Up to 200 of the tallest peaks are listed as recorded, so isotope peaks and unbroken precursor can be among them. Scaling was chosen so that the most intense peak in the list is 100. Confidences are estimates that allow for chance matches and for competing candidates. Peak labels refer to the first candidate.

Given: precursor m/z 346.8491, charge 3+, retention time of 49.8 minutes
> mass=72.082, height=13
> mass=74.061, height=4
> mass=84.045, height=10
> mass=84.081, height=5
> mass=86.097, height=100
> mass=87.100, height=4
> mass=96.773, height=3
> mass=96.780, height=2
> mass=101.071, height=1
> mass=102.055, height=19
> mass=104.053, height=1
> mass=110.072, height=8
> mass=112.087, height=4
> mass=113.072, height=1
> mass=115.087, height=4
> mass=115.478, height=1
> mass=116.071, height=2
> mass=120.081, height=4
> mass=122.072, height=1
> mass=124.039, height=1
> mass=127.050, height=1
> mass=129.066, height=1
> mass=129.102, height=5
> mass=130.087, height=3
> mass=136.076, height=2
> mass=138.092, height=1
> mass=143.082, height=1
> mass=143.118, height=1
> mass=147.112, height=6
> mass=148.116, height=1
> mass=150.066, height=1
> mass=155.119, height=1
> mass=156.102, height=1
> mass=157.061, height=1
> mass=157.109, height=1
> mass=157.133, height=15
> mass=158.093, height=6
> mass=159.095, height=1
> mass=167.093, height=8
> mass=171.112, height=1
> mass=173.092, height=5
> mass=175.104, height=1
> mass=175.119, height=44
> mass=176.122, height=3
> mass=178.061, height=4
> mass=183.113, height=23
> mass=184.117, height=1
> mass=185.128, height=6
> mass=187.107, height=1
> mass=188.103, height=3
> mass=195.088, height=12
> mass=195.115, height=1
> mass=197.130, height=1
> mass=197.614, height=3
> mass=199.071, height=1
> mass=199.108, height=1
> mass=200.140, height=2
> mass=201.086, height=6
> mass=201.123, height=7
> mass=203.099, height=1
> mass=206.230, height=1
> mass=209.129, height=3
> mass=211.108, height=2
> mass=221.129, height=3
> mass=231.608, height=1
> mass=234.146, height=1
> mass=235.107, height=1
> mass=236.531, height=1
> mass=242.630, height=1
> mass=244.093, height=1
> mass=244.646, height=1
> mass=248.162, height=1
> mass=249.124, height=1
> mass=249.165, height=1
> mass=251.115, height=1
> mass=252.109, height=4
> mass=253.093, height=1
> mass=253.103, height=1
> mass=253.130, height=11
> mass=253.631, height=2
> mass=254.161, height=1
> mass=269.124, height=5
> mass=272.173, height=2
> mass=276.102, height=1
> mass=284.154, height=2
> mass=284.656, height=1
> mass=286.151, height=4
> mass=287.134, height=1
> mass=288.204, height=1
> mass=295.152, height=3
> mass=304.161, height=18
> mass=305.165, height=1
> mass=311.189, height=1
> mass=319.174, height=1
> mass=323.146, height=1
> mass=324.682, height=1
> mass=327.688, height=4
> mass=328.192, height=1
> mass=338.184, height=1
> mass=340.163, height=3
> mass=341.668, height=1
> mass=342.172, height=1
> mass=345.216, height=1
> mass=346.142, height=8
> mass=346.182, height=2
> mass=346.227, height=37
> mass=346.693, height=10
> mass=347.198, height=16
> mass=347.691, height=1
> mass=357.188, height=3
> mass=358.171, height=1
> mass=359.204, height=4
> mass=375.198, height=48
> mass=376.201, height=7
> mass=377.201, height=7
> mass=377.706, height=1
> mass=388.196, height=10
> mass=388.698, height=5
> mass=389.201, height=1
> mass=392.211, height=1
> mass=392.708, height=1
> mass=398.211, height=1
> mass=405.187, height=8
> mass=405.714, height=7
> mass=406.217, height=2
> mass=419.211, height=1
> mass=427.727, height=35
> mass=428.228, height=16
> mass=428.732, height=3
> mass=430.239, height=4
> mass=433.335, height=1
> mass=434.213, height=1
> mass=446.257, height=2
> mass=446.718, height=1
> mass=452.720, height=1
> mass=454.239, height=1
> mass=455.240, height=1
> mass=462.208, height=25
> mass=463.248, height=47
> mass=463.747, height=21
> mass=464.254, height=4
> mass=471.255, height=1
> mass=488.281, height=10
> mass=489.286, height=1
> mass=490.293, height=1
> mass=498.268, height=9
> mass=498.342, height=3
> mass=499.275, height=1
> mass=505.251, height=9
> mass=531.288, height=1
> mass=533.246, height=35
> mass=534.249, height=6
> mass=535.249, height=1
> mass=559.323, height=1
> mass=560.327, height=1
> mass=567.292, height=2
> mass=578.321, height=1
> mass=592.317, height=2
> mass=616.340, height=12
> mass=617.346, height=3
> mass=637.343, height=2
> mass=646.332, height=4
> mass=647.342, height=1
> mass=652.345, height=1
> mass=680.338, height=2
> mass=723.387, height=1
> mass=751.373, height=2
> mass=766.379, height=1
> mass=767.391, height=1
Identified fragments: 86.10 L/I immonium; 375.20 y3; 175.12 y1; 533.25 b6-H2O; 462.21 b5-H2O; 102.06 a1; 304.16 y2; 157.13 int. AL-CO; 72.08 V immonium; 195.09 int. GH; 616.34 y6; 84.05 E-H2O immonium; 488.28 y4; 167.09 int. GH-CO; 405.19 b4-H2O; 110.07 H immonium; 376.20 y3 13C; 405.71 y8++; 201.12 a2; 534.25 b6-H2O 13C; 185.13 int. AL; 158.09 y1-NH3; 201.09 int. AE; 173.09 int. AE-CO; 87.10 L/I immonium 13C; 112.09 R-NH3 immonium; 252.11 int. GHG; 646.33 b7-H2O; 286.15 y2-H2O; 357.19 y3-H2O; 188.10 y3++; 617.35 y6 13C; 176.12 y1 13C; 406.22 y8++ 13C; 211.11 b2-H2O; 305.17 y2 13C; 489.29 y4 13C; 559.32 y5; 358.17 y3-NH3; 101.07 int. GA-CO; 157.11 y1-H2O; 231.61 b5-H2O++; 287.13 y2-NH3; 490.29 y4 13C2; 535.25 b6-H2O 13C2; 647.34 b7-H2O 13C; 471.26 y4-NH3; 129.07 int. GA; 203.10 b4-H2O++; 244.65 y4++; 560.33 y5 13C; 323.15 int. GHGA; 159.10 y1-NH3 13C
Candidates:
- EVGHGALAER: 0.99
Mods: none; Molecular formula: C43H71N15O15; Monoisotopic mass: 1037.5254 Da; Explained intensity: 53%; Cleavages seen: 7 of 9; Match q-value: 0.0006

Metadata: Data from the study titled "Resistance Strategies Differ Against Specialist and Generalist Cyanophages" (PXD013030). The study examines how naturally resistant marine Synechococcus cyanobacteria resist infection by specialist and generalist cyanophages, and whether resistance acts outside the cell (blocking entry) or inside it (arrest during infection). Proteomics was run on cyanobacterial cultures infected with cyanophages, plus an uninfected culture. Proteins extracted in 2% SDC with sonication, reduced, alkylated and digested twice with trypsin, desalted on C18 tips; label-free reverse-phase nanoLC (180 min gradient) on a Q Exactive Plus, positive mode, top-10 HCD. Sample conditions: organism: Synechococcus; treatment: cyanophage infection. Protein digestion was performed with trypsin. Tandem mass spectra were obtained by HCD.